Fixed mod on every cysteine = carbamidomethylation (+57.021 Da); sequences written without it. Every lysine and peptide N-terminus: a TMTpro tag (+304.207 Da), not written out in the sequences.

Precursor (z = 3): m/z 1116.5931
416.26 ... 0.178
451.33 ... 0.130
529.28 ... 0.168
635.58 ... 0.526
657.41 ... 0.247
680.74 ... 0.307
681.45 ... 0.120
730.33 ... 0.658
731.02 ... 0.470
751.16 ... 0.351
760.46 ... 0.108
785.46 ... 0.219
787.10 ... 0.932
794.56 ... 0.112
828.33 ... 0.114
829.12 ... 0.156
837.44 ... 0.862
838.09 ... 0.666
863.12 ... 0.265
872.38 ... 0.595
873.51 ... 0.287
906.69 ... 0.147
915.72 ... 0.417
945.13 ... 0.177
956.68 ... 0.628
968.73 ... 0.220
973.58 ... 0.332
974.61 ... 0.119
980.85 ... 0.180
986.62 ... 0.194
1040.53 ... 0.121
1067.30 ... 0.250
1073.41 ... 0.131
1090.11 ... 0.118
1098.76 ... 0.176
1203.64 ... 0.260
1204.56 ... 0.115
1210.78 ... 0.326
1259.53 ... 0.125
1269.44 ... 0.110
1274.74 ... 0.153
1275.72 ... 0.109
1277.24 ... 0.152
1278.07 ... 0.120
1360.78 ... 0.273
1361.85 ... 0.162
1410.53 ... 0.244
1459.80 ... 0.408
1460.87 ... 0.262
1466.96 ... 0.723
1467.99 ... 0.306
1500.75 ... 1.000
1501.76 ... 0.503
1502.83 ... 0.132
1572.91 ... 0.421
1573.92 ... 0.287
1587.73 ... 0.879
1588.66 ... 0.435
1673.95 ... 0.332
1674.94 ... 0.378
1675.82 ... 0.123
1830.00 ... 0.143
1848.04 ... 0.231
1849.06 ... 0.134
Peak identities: 416.26 is y3; 529.28 is y4; 657.41 is y5; 751.16 is y13++; 760.46 is b5; 785.46 is y6; 787.10 is b12++; 794.56 is y14++; 829.12 is y15-H2O++; 838.09 is y15++; 872.38 is y7; 915.72 is b15-H2O++; 945.13 is y17++; 973.58 is y8; 974.61 is y8 isotope; 986.62 is b7; 1073.41 is b18++; 1203.64 is y10; 1204.56 is y10 isotope; 1274.74 is y11; 1275.72 is y11 isotope; 1360.78 is b10; 1361.85 is b10 isotope; 1410.53 is b24++; 1459.80 is b11; 1460.87 is b11 isotope; 1466.96 is b25++; 1500.75 is y13; 1501.76 is y13 isotope; 1572.91 is b12; 1573.92 is b12 isotope; 1587.73 is y14 or b27++; 1673.95 is b13; 1674.94 is y15; 1675.82 is y15 isotope; 1830.00 is b15-H2O; 1848.04 is b15; 1849.06 is b15 isotope
ID: LGVADIIDCVVLTSSPEATETSQQLQLR (99%)
Theoretical neutral mass: 3346.7615 Da; Error: -1.2 ppm; Protein: NFATC2-interacting protein (NFATC2IP, Q8NCF5); Organism: Homo sapiens; Residues the ladder does not order: L1-D5, D8-V10, P16-E17, T19-E20, Q26-R28

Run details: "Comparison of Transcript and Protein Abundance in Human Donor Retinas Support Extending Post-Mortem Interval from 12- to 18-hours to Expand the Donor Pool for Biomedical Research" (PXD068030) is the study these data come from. Derived from Homo sapiens. Experimental condition: material: retina (macular punch inferior to fovea); mixed in multiplex: post-mortem interval 12 h and 18 h, 7 donors; fraction: high pH fraction 29% acetonitrile. Digestion: trypsin. Run on Orbitrap Eclipse, fragmented with CID. Low-resolution MS/MS; allow 0.5 m/z on fragment masses.